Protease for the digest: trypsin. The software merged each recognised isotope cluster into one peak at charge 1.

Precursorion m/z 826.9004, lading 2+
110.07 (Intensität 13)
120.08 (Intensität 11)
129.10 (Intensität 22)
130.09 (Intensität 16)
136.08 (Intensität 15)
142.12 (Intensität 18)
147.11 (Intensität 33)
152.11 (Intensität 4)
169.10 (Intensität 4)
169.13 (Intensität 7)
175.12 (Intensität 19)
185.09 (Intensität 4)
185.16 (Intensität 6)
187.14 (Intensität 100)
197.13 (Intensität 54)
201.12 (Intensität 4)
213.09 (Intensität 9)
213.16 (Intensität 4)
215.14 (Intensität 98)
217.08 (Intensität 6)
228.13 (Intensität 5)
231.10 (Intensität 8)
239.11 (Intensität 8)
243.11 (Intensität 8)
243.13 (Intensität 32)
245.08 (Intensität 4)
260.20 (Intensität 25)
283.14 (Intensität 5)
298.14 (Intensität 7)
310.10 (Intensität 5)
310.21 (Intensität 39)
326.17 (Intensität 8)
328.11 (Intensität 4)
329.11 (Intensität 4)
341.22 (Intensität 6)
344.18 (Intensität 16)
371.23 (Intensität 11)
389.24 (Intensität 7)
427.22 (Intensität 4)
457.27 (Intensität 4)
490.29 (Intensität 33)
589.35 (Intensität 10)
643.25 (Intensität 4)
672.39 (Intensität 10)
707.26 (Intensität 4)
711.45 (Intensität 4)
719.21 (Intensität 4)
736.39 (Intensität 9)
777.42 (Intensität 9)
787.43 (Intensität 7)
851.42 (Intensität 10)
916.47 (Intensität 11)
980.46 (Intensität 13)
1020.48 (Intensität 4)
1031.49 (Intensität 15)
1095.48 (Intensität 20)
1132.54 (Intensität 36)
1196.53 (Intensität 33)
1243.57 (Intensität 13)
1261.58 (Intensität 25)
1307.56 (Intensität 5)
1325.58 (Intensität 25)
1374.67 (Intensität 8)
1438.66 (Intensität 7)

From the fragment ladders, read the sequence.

The precursor sits at m/z 826.9004 with charge 2+, so the neutral mass is 1651.786 Da.

y ladder as read from the C-terminus, with water plus a proton (19.018) as the base:
y1 147.11: +128.09 = K
y2 260.20: +113.09 = L/I
y3 389.24: +129.04 = E
y4 490.29: +101.05 = T
y5 589.35: +99.06 = V
y6 736.39: +147.04 = M(+15.99)
y7 851.42: +115.03 = D
y8 980.46: +129.04 = E
y9 1095.48: +115.02 = D
y10 1196.53: +101.05 = T
y11 1325.58: +129.05 = E
y12 1438.66: +113.08 = L/I
From the last y ion to the whole peptide (MH+): 214.13 = a gap consistent with L/I + T

The b series goes from the N-terminus, and its starting value is a proton (1.007):
b2 215.14: +214.13 = a gap consistent with L/I + T
b4 457.27: +242.13 = a gap consistent with E + L/I, or K + N

The steps fix [214.13]LETDEDM[Oxidation]VTELK, where a mass stands for residues that they leave open. L = Leu or Ile.

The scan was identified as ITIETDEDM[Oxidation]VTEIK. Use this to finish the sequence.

Gap 214.13 -> IT (214.132)
The whole peptide comes to 1651.786 Da, against 1651.786 measured.

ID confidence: 0.99
Annotated peaks: 147.11 [y1] | 260.20 [y2] | 389.24 [y3] | 490.29 [y4] | 589.35 [y5] | 736.39 [y6] | 851.42 [y7] | 980.46 [y8] | 1095.48 [y9] | 1196.53 [y10] | 1325.58 [y11] | 1438.66 [y12] | 215.14 [b2] | 457.27 [b4] | 129.10 [y1-H2O] | 130.09 [y1-NH3] | 371.23 [y3-H2O] | 672.39 [y6-CH4SO] | 916.47 [y8-CH4SO] | 1031.49 [y9-CH4SO] | 1132.54 [y10-CH4SO] | 1261.58 [y11-CH4SO] | 1307.56 [y11-H2O] | 1374.67 [y12-CH4SO] | 197.13 [b2-H2O] | 310.21 [b3-H2O] | 187.14 [a2] | 201.12 [VT internal] | 213.09 [ET-H2O internal] | 217.08 [TD internal] | 231.10 [ET internal] | 243.13 [IE internal] | 245.08 [DE internal] | 326.17 [TIE-H2O internal] | 344.18 [TIE internal]